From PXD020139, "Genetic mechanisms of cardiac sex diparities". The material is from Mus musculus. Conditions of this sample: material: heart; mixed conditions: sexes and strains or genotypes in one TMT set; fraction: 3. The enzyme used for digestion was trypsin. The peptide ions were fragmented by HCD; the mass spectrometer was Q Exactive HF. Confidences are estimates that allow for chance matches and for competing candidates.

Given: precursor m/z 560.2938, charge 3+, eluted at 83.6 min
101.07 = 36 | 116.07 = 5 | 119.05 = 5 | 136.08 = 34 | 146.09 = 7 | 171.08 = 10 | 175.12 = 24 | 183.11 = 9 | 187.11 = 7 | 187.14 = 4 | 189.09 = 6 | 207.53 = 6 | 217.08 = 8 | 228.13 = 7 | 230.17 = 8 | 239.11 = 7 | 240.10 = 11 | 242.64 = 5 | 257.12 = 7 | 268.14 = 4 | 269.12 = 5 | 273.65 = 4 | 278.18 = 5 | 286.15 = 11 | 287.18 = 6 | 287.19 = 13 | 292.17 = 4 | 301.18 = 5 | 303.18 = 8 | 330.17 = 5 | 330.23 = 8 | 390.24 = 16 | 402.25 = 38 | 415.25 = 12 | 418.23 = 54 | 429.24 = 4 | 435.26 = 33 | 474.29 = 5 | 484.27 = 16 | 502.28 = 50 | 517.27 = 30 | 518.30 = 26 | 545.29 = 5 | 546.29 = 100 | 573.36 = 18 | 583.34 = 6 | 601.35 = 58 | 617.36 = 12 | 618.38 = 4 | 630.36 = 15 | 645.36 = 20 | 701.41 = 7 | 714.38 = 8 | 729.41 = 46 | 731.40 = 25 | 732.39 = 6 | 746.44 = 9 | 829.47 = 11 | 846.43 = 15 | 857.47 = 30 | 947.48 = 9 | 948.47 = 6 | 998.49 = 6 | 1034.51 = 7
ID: [+229.1629]-GMQVSTDTLDVQR [confident, 99%]
Monoisotopic mass: 1677.8559 Da | Cleavages seen: 12 of 12 | Protein: Nebulette (Nebl, Q0II04) | Observed mass: 1677.860 Da | Residues the ladder does not order: none
Ion assignments:
101.07 = 36 [immonium Q] | 116.07 = 5 [?] | 119.05 = 5 [?] | 136.08 = 34 [?] | 146.09 = 7 [?] | 171.08 = 10 [internal-ST-H2O] | 175.12 = 24 [y(1)] | 183.11 = 9 [?] | 187.11 = 7 [internal-VS] | 187.14 = 4 [?] | 189.09 = 6 [internal-ST] | 207.53 = 6 [?] | 217.08 = 8 [internal-TD] | 228.13 = 7 [internal-QV] | 230.17 = 8 [whole tag] | 239.11 = 7 [?] | 240.10 = 11 [?] | 242.64 = 5 [?] | 257.12 = 7 [?] | 268.14 = 4 [?] | 269.12 = 5 [?] | 273.65 = 4 [?] | 278.18 = 5 [?] | 286.15 = 11 [y(2)-NH3] | 287.18 = 6 [?] | 287.19 = 13 [b(1)] | 292.17 = 4 [?] | 301.18 = 5 [?] | 303.18 = 8 [y(2)] | 330.17 = 5 [internal-DTL] | 330.23 = 8 [?] | 390.24 = 16 [a(2)] | 402.25 = 38 [y(3)] | 415.25 = 12 [?] | 418.23 = 54 [b(2)] | 429.24 = 4 [internal-TLDV] | 435.26 = 33 [?] | 474.29 = 5 [?] | 484.27 = 16 [?] | 502.28 = 50 [?] | 517.27 = 30 [y(4)] | 518.30 = 26 [a(3)] | 545.29 = 5 [?] | 546.29 = 100 [b(3)] | 573.36 = 18 [?] | 583.34 = 6 [?] | 601.35 = 58 [?] | 617.36 = 12 [a(4)] | 618.38 = 4 [?] | 630.36 = 15 [y(5)] | 645.36 = 20 [b(4)] | 701.41 = 7 [?] | 714.38 = 8 [b(5)-H2O] | 729.41 = 46 [?] | 731.40 = 25 [y(6)] | 732.39 = 6 [b(5)] | 746.44 = 9 [?] | 829.47 = 11 [?] | 846.43 = 15 [y(7)] | 857.47 = 30 [?] | 947.48 = 9 [y(8)] | 948.47 = 6 [b(7)] | 998.49 = 6 [?] | 1034.51 = 7 [y(9)]